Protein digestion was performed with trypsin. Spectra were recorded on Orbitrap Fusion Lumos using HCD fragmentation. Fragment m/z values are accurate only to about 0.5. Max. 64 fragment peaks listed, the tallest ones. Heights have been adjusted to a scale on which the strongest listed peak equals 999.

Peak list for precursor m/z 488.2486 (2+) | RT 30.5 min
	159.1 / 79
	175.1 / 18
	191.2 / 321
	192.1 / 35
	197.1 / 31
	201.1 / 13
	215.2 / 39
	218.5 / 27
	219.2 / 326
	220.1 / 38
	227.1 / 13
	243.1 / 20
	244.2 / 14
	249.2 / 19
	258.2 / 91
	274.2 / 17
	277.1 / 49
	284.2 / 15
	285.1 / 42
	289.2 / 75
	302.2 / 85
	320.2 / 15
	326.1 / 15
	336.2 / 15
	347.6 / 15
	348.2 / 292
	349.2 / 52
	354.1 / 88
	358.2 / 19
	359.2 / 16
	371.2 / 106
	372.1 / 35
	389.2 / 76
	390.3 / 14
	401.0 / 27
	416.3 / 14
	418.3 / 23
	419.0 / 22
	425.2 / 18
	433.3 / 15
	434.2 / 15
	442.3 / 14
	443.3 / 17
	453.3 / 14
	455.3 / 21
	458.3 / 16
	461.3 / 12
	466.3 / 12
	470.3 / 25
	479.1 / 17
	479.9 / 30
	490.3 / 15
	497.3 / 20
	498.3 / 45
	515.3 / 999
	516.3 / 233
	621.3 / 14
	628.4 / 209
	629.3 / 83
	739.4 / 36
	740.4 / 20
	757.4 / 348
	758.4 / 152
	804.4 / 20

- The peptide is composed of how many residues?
  It has 9 residues.

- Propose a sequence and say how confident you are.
    AFEIPEGGR (prob. 99%)

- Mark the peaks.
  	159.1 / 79 ?
	175.1 / 18 ?
	191.2 / 321 a2
	192.1 / 35 ?
	197.1 / 31 ?
	201.1 / 13 ?
	215.2 / 39 y2-NH3
	218.5 / 27 ?
	219.2 / 326 b2
	220.1 / 38 ?
	227.1 / 13 ?
	243.1 / 20 ?
	244.2 / 14 ?
	249.2 / 19 ?
	258.2 / 91 y5²⁺
	274.2 / 17 ?
	277.1 / 49 ?
	284.2 / 15 ?
	285.1 / 42 ?
	289.2 / 75 y3
	302.2 / 85 ?
	320.2 / 15 ?
	326.1 / 15 ?
	336.2 / 15 ?
	347.6 / 15 ?
	348.2 / 292 b3
	349.2 / 52 ?
	354.1 / 88 ?
	358.2 / 19 ?
	359.2 / 16 ?
	371.2 / 106 ?
	372.1 / 35 ?
	389.2 / 76 ?
	390.3 / 14 ?
	401.0 / 27 ?
	416.3 / 14 ?
	418.3 / 23 y4
	419.0 / 22 ?
	425.2 / 18 ?
	433.3 / 15 ?
	434.2 / 15 ?
	442.3 / 14 ?
	443.3 / 17 ?
	453.3 / 14 ?
	455.3 / 21 ?
	458.3 / 16 ?
	461.3 / 12 ?
	466.3 / 12 ?
	470.3 / 25 ?
	479.1 / 17 ?
	479.9 / 30 ?
	490.3 / 15 ?
	497.3 / 20 ?
	498.3 / 45 y5-NH3
	515.3 / 999 y5
	516.3 / 233 y5 iso1
	621.3 / 14 ?
	628.4 / 209 y6
	629.3 / 83 y6 iso1
	739.4 / 36 y7-H2O
	740.4 / 20 ?
	757.4 / 348 y7
	758.4 / 152 y7 iso1
	804.4 / 20 ?

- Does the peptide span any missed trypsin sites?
  None.

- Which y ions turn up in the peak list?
  y3, y4, y5, y6 and y7.

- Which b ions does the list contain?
  b2 and b3.